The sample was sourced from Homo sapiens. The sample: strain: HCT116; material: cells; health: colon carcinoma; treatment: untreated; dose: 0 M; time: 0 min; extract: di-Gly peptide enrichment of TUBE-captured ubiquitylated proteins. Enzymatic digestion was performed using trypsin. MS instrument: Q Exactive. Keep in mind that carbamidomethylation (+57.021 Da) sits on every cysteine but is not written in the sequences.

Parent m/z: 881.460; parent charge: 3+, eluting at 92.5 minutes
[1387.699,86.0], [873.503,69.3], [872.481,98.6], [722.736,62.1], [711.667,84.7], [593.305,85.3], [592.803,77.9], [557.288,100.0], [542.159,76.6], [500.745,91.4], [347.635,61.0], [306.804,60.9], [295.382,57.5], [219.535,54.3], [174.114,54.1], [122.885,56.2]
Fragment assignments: b8(2+) = 500.745, b9(2+) = 557.288, b10(2+) = 592.803, b10(2+) isotope = 593.305, y7 = 872.481, y13 = 1387.699
Best match: M[Oxidation]RYVASYLLAALGGNSSPSAKDIK[GG] - 40% or M[Oxidation]RYVASYLLAALGGNSSPSAK[GG]DIK - 20%